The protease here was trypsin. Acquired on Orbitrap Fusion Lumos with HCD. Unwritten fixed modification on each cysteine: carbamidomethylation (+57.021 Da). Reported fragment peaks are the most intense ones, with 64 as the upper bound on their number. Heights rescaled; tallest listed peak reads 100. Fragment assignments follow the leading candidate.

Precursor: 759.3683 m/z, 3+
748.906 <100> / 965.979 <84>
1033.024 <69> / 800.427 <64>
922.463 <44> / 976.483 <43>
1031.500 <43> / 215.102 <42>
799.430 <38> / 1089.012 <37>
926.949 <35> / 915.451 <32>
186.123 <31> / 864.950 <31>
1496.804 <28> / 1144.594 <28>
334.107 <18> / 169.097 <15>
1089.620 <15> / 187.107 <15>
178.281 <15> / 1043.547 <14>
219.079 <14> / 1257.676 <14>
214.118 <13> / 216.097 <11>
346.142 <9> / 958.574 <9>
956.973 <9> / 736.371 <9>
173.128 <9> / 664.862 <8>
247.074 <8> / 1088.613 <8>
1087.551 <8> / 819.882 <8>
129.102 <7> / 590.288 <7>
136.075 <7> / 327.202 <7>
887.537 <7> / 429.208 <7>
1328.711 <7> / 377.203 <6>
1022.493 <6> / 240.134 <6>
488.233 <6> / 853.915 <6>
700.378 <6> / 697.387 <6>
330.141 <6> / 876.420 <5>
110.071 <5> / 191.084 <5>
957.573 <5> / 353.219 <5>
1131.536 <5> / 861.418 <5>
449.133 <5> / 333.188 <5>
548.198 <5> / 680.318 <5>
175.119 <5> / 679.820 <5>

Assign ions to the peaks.
169.097 -> internal PA, 175.119 -> y1, 187.107 -> a2, 191.084 -> internal MS-CO, 215.102 -> b2, 219.079 -> internal MS, 240.134 -> internal PAA, 247.074 -> internal DM, 333.188 -> y3, 334.107 -> internal DMS, 346.142 -> b3, 353.219 -> internal PAAL, 449.133 -> internal DMSD, 548.198 -> b5, 590.288 -> y5, 664.862 -> y12(2+), 700.378 -> y13(2+), 748.906 -> y14(2+), 799.430 -> y15(2+), 800.427 -> y7, 864.950 -> y16(2+), 915.451 -> y8, 922.463 -> y17(2+), 956.973 -> y18-H2O(2+), 965.979 -> y18(2+), 1022.493 -> y19-H2O(2+), 1031.500 -> y19(2+), 1043.547 -> y9, 1089.012 -> y20(2+), 1144.594 -> y10, 1257.676 -> y11, 1328.711 -> y12, 1496.804 -> y14

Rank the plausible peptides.
1) VDMSDMTPAALTKDPIQEASR: very high, 99%